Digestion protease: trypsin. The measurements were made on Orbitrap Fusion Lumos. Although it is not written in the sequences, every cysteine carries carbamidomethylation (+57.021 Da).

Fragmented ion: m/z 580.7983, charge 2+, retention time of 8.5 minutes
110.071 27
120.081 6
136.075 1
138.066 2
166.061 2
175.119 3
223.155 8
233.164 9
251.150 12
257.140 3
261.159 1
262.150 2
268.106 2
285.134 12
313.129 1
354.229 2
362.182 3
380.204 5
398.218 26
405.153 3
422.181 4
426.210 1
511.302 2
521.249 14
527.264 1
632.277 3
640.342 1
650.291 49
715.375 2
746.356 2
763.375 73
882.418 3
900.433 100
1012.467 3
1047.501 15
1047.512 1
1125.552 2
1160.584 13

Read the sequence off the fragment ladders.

Precursor record: m/z 580.7983 | charge 2+ | neutral mass 1159.582 Da.

Reading the y ions from the C-terminus, with water plus a proton (19.018) as the start:
y1 175.119: +156.101 = R
y2 262.150: +87.031 = S
y3 422.181: +160.031 = C(+57.02)
y4 521.249: +99.068 = V
y5 650.291: +129.042 = E
y6 763.375: +113.084 = L/I
y7 900.433: +137.058 = H
y8 1047.501: +147.068 = F
Last y ion to whole peptide (MH+): 113.09 = L/I

b ladder as read from the N-terminus, with a proton (1.007) as the base:
b2 261.159: +260.152 = a gap (could be F + L/I, in either order)
b3 398.218: +137.059 = H
b4 511.302: +113.084 = L/I
b5 640.342: +129.040 = E

The peptide matched here is IFHLEVCSR; its mass is calculated as 1159.581 Da. Note that the steps do not separate L from I.

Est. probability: 0.99
Peak identities: Imm-H = 110.071 | Imm-F = 120.081 | y1 = 175.119 | int HL-CO = 223.155 | a2 = 233.164 | int HL = 251.150 | int FH-CO = 257.140 | b2 = 261.159 | y2 = 262.150 | int FH = 285.134 | b3-H2O = 380.204 | b3 = 398.218 | y3-NH3 = 405.153 | y3 = 422.181 | b4 = 511.302 | y4 = 521.249 | y5-H2O = 632.277 | b5 = 640.342 | y5 = 650.291 | y6-NH3 = 746.356 | y6 = 763.375 | y7-H2O = 882.418 | y7 = 900.433 | y8 = 1047.501 | precursor = 1160.584